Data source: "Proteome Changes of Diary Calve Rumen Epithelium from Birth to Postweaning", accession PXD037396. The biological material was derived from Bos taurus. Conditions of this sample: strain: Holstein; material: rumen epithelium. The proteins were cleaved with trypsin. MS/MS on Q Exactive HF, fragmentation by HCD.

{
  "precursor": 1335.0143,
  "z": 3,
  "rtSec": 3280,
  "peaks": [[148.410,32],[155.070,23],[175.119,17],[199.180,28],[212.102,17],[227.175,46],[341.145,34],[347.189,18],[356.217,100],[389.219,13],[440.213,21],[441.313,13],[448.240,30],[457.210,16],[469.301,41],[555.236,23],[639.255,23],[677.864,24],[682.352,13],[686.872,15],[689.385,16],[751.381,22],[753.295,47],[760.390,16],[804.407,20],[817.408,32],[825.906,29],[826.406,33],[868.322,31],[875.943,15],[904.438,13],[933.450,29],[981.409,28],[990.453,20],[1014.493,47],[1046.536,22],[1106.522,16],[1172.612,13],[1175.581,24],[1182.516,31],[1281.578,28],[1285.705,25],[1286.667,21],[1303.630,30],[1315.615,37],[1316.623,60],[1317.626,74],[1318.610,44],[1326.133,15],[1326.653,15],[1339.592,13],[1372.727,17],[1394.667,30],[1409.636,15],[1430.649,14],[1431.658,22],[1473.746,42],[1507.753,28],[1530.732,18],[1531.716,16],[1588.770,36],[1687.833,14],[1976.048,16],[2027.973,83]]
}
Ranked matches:
1. ILEIPYKGEELSM[Oxidation]MVLLPNEVDGLQELEDQLTAEK - 80%
2. ILEIPYKGEELSMM[Oxidation]VLLPNEVDGLQELEDQLTAEK - 15%
The peaks do not settle the modification site.
Measured neutral mass: 4002.021 Da
Ions assigned under the best match: 199.180: a2, 212.102: internal-PN, 227.175: b2, 341.145: internal-PNE, 347.189: y3, 356.217: b3, 389.219: internal-PYK, 440.213: internal-PNEV, 448.240: y4, 469.301: b4, 677.864: b12-H2O++, 686.872: b12++, 689.385: y6, 751.381: b13-H2O++, 760.390: b13++, 804.407: y7, 825.906: b14++, 826.406: b14++ isotope, 933.450: y8, 1014.493: y18++, 1046.536: y9, 1172.612: b10, 1175.581: y10, 1285.705: b11, 1303.630: y11, 1372.727: b12, 1473.746: y13, 1588.770: y14, 1687.833: y15, 1976.048: b17, 2027.973: y18